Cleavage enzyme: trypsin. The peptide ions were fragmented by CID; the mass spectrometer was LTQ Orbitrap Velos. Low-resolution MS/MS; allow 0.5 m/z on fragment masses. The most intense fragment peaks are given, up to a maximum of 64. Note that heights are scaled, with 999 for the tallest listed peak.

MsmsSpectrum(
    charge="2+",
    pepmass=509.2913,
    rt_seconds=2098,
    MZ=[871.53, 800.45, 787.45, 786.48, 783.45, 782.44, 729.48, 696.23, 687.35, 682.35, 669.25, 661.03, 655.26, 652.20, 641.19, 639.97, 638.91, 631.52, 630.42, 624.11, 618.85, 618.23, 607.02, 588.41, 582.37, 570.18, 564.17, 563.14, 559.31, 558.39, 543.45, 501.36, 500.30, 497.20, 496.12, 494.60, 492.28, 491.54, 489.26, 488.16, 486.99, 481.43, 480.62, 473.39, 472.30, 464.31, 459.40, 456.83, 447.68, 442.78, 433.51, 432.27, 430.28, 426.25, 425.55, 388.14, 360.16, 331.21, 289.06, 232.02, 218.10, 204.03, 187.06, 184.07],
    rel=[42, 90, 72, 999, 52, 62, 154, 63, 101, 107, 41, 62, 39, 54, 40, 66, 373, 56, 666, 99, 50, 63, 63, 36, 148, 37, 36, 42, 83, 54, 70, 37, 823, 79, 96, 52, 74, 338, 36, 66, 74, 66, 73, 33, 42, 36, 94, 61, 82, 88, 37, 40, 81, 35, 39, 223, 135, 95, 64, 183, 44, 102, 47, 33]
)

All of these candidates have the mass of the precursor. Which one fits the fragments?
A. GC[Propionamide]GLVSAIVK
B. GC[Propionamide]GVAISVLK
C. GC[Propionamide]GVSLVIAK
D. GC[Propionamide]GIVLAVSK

Which one? C, GC[Propionamide]GVSLVIAK.

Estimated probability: 99%
Peak identities:
  204.03 a2
  218.10 y2
  232.02 b2
  289.06 b3
  331.21 y3
  360.16 a4
  388.14 b4
  430.28 y4
  500.30 precursor-H2O++
  543.45 y5
  570.18 b6-H2O
  588.41 b6
  630.42 y6
  631.52 y6 13C
  669.25 b7-H2O
  687.35 b7
  729.48 y7
  782.44 b8-H2O
  786.48 y8
  787.45 y8 13C
  800.45 b8
  871.53 b9